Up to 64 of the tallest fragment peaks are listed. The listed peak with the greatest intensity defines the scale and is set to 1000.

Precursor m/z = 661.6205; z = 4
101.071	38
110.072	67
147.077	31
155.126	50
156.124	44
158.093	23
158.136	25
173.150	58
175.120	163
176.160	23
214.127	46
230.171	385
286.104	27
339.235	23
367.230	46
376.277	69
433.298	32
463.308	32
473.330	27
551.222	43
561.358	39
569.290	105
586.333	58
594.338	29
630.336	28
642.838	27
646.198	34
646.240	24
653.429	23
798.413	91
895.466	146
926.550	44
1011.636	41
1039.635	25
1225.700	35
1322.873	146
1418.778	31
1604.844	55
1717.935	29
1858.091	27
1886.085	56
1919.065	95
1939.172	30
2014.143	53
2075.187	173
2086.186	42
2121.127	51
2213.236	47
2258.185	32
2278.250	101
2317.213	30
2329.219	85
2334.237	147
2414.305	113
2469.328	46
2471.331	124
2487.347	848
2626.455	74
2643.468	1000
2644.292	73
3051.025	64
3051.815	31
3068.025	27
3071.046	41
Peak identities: 175.12: y1 | 630.34: y5 | 1418.78: y10 | 1604.84: y12 | 1717.94: y13 | 2075.19: y14 | 367.23: b1 | 569.29: b3 | 926.55: b4 | 1039.64: b5 | 1225.70: b7 | 1886.09: b11 | 2014.14: b12 | 2213.24: b14 | 158.09: y1-NH3 | 339.24: a1 | 1011.64: a5 | 1858.09: a11 | 2643.47: precursor | 101.07: immonium Q | 110.07: immonium H | 230.17: tag ion
Peptide: [TMT6plex]-HSDK[TMT6plex]IGETAMK[TMT6plex]QAQQQR
P(correct): 99%
Formula: C103[13C]12H194N31[15N]3O34S; Protein's organism: Homo sapiens; Precursor neutral mass: 2642.453 Da; Residues the ladder does not order: S2-D3, G6-E7, T8-K11, A13-Q14

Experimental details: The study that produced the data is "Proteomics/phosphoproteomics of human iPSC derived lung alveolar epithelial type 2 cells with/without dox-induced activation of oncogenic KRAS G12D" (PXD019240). The origin of the sample is Homo sapiens. Recorded for this sample: strain: iPSC line with NKX2-1 GFP and SFTPC tdTomato reporters; material: iPSC-derived alveolar epithelial type 2 cells; genotype: doxycycline-inducible KRAS G12D in AAVS1; extract: whole proteome; tmt mix: doxycycline vs vehicle. The protease here was trypsin. For these measurements the instrument was Q Exactive HF-X. Processing: isotope clusters collapsed and converted to charge 1; other peaks left as measured.